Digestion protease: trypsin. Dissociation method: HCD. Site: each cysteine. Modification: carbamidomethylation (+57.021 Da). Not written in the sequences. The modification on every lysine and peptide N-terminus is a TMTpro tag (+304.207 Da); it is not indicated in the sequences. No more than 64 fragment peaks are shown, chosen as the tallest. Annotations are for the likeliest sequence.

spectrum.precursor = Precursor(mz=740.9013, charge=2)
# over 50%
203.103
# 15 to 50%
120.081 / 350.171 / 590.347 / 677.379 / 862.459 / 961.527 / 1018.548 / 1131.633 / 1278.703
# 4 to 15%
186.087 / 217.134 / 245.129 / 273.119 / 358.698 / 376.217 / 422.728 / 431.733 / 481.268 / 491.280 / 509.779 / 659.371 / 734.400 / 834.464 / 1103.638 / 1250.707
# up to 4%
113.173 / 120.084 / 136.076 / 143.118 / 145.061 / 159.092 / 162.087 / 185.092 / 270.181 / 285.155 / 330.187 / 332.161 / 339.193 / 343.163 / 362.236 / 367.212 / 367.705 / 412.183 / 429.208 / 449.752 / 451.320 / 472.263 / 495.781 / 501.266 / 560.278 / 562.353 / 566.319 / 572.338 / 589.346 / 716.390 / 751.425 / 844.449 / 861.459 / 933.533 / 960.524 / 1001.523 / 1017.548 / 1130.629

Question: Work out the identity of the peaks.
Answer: 203.103 = y2; 350.171 = y3; 362.236 = b1; 491.280 = b2; 590.347 = b3; 677.379 = b4; 734.400 = b5; 862.459 = b6; 961.527 = b7; 1018.548 = b8; 1131.633 = b9; 1278.703 = b10; 185.092 = y2-H2O; 332.161 = y3-H2O; 572.338 = b3-H2O; 659.371 = b4-H2O; 716.390 = b5-H2O; 844.449 = b6-H2O; 1001.523 = b8-NH3; 562.353 = a3; 834.464 = a6; 933.533 = a7; 1103.638 = a9; 1250.707 = a10; 145.061 = int. SG; 186.087 = int. GQ; 217.134 = int. FP-CO; 245.129 = int. FP; 270.181 = int. VGL; 273.119 = int. SGQ; 285.155 = int. GQV; 120.081 = Imm-F

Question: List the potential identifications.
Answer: GEVSGQVGLFPS, probability 0.99

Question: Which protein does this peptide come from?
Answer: Intersectin-1 (Itsn1, Q9Z0R4), residues 1188 to 1199.

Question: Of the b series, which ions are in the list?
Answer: b1, b2, b3, b4, b5, b6, b7, b8, b9 and b10.

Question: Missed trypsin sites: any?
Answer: None present.